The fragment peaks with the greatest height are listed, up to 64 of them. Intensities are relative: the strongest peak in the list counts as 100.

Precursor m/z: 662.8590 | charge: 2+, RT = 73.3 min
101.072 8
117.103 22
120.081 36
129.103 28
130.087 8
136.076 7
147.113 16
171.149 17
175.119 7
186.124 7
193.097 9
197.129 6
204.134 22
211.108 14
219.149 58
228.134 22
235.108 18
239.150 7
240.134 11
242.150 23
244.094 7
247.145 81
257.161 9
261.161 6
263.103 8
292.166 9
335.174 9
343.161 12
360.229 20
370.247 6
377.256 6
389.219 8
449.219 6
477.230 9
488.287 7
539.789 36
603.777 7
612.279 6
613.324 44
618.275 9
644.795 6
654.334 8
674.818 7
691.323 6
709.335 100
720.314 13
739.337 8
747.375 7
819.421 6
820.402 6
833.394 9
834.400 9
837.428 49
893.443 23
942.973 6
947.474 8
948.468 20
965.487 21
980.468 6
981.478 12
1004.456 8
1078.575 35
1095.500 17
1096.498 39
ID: VFLQKPYNMGK (prob. 99%)
Mods: none; Molecular formula: C62H97N15O15S; Theoretical neutral mass: 1323.7009 Da; Matched intensity: 63%; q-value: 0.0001; Protein's organism: Saccharomyces cerevisiae; Observed mass: 1323.703 Da; Residues the ladder does not order: none
Ion assignments:
immonium Q: 101.072
immonium F: 120.081
y1-H2O: 129.103
y1-NH3: 130.087
immonium Y: 136.076
y1: 147.113
y2-H2O: 186.124
y2: 204.134
a2: 219.149
internal LQ: 242.150
b2: 247.145
internal QK: 257.161
internal FL: 261.161
y3: 335.174
b3: 360.229
internal LQK: 370.247
internal FLQ: 389.219
y4: 449.219
b4: 488.287
y9++: 539.789
y5: 612.279
y10++: 613.324
y6: 709.335
y7-NH3: 820.402
y7: 837.428
y8-NH3: 948.468
y8: 965.487
y9: 1078.575
Probably co-isolated: VQDFLNENDTK, 2+, precursor 661.82. Ions: b2 228.134, b3 343.161, y4 477.230, y6 720.314, y8 980.468, y9 1095.500

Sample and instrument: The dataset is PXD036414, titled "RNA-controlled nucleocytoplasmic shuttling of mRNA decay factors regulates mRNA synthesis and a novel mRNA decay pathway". The analysed material came from Saccharomyces cerevisiae. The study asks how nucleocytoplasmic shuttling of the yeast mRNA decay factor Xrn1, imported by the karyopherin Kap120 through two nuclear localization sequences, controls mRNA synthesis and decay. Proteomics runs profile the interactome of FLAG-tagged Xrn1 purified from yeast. FLAG-tagged Xrn1 interactome affinity purified from yeast, separated by SDS-PAGE, in-gel trypsin digestion, LC-MS/MS on Q Exactive. Sample details: treatment: anti-FLAG pull-down (bait Xrn1-FLAG); extract: SDS-PAGE in-gel tryptic digest. The protease used was trypsin. Tandem mass spectra were obtained on Q Exactive by means of HCD fragmentation.